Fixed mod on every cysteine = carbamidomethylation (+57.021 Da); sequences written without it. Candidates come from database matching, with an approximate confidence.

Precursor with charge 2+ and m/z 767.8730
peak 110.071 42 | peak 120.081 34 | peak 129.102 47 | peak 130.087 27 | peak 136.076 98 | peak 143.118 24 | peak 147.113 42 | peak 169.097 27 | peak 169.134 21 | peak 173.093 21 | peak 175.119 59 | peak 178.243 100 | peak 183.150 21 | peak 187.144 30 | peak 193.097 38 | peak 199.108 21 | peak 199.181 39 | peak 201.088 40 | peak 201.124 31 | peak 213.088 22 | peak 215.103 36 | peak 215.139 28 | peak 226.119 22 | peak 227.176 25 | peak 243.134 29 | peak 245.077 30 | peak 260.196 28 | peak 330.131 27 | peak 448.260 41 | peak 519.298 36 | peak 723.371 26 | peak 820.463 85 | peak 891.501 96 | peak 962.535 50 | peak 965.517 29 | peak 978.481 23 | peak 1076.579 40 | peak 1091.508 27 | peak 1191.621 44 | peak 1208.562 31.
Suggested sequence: VDEDNAASTLAGMIK
Assignment confidence: confident, 99%
Formula: C63H107N17O25S
Calculated monoisotopic mass: 1533.7345 Da
Mass error: -2.0 ppm
Matched intensity: 37%
Cleavages seen: 10 of 14
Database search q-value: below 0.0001
Protein match: SLH domain-containing protein (Moth_0188, Q2RM16)
Order not fixed by the main ion series: V1-D2, S8-L10, G12-M13
Ions assigned: 891.50 is y9+; 820.46 is y8+; 962.54 is y10+; 129.10 is y1-H2O+; 1191.62 is y12+; 147.11 is y1+; 448.26 is y4+; 1076.58 is y11+; 215.10 is b2+; 519.30 is y5+; 260.20 is y2+; 130.09 is y1-NH3+

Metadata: In terms of species, the sample is from Moorella thermoacetica ATCC 39073. Sample conditions: strain: ATCC 39073. Protein digestion was performed with trypsin. Measured on Orbitrap Fusion Lumos (HCD).